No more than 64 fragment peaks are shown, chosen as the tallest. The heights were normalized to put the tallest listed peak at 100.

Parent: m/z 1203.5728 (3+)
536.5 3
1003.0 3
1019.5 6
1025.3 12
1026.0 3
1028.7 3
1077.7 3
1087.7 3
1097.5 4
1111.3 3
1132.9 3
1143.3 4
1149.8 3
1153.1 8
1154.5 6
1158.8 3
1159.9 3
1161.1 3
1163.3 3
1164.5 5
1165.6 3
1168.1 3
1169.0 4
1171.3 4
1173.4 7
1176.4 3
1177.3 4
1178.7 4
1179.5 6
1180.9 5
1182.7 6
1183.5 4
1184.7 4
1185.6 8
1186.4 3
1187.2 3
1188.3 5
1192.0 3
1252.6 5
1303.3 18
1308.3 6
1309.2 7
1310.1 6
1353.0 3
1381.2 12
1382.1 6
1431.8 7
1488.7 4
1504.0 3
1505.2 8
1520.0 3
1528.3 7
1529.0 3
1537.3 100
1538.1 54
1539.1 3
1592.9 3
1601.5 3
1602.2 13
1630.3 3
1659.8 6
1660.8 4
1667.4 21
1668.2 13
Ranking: no peptide assigned

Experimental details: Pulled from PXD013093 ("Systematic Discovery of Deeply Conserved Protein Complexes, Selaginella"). Sample source (organism): Selaginella moellendorffii. Experimental condition: run type: fraction series; material: green tissue; extract: native protein extract, size exclusion chromatography; fraction: SEC fraction 20. The peptides come from proteins digested with trypsin. MS/MS acquired on Orbitrap Fusion Lumos. Fragment masses are of low resolution, good to about 0.5 m/z.